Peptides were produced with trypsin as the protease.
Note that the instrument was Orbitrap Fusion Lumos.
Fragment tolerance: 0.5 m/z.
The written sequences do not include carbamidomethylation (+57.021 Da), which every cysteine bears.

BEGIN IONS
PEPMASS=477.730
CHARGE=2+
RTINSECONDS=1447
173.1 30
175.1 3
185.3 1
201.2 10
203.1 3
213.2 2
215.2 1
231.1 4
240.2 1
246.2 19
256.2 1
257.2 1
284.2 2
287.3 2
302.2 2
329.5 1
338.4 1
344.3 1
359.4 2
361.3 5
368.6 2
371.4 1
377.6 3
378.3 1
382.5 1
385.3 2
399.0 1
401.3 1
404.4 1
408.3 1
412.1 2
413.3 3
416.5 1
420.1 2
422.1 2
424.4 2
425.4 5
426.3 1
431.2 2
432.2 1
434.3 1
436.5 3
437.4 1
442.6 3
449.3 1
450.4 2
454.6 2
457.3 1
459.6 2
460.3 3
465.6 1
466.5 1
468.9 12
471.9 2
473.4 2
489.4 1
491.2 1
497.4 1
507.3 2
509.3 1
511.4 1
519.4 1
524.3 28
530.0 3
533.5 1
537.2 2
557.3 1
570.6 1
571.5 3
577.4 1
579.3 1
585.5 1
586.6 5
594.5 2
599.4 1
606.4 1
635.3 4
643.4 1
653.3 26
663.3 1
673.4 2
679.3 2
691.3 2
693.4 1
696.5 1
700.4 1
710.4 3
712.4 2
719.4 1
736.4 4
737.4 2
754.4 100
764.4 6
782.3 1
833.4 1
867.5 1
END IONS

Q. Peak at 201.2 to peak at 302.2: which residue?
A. A residue mass of 101.0, that of threonine (T), matches the observed gap of 101.0.

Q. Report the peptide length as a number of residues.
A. 8 residues.

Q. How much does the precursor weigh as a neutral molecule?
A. 953.445 Da, where the mass equals 2 times (m/z − 1.00728).

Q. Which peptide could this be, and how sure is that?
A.
* SLTEYDAR [confident]

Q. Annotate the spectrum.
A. 173.1 [a(2)+], 175.1 [y(1)+], 201.2 [b(2)+], 246.2 [y(2)+], 302.2 [b(3)+], 361.3 [y(3)+], 413.3 [b(4)-H2O+], 468.9 [parent-H2O++], 507.3 [y(4)-NH3+], 524.3 [y(4)+], 635.3 [y(5)-H2O+], 653.3 [y(5)+], 691.3 [b(6)-H2O+], 736.4 [y(6)-H2O+], 737.4 [y(6)-H2O+ iso1], 754.4 [y(6)+]